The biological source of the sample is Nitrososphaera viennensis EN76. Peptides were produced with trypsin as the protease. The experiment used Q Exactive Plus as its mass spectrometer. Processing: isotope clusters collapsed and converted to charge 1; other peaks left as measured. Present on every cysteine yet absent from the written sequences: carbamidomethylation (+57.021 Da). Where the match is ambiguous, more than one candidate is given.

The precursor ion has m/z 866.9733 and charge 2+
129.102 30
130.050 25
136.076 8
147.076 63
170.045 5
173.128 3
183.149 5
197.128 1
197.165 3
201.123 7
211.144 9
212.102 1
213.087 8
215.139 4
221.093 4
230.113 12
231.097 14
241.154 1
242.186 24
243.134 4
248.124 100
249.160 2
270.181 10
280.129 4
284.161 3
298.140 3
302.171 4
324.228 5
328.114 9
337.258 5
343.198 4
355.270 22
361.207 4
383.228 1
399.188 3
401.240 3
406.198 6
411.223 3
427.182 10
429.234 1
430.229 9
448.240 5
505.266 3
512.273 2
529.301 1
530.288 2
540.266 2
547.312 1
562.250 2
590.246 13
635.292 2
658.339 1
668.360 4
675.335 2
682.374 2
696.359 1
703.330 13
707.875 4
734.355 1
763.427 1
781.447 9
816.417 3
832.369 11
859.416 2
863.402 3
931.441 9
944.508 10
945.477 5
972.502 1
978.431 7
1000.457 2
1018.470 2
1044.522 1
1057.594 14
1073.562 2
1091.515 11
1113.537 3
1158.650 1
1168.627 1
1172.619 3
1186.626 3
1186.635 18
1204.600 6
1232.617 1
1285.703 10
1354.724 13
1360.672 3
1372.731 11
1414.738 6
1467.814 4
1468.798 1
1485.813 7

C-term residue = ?
Glutamine, symbol Q.

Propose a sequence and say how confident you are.
LKIPDDVYIEVSLTQ
Confidence: near certain
Alternatives: nothing close

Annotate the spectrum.
mz,ion
130.050,y(1)-NH3
136.076,imm. Y
147.076,y(1)
173.128,internal SL-CO
183.149,internal IP-CO
197.128,internal LT-H2O
201.123,internal SL
211.144,internal IP
213.087,internal PD
215.139,internal LT
230.113,y(2)-H2O
231.097,y(2)-NH3
242.186,b(2)
243.134,internal IE
248.124,y(2)
284.161,internal SLT-H2O
302.171,internal SLT
328.114,internal PDD
337.258,b(3)-H2O
343.198,y(3)-H2O
355.270,b(3)
361.207,y(3)
401.240,internal VSLT
406.198,internal YIE
427.182,internal PDDV
429.234,internal IEVS
430.229,y(4)-H2O
448.240,y(4)
505.266,internal VYIE
529.301,b(9)(2+)
547.312,y(5)
590.246,internal PDDVY
658.339,y(6)-H2O
682.374,b(6)
703.330,internal PDDVYI
781.447,b(7)
944.508,b(8)
1057.594,b(9)
1168.627,b(10)-H2O
1186.635,b(10)
1285.703,b(11)
1354.724,b(12)-H2O
1360.672,y(12)-H2O
1372.731,b(12)
1467.814,b(13)-H2O
1468.798,b(13)-NH3
1485.813,b(13)

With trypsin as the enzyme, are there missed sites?
The number of missed sites is 1: after K2.

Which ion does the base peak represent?
m/z 248.124 is due to y(2), that is, the last 2 residues (TQ), charge 1+.

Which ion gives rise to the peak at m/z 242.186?
You are looking at b(2) at m/z 242.186, which corresponds to the first 2 residues (LK), charge 1+.

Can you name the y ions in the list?
y1, y2, y3, y4 and y5.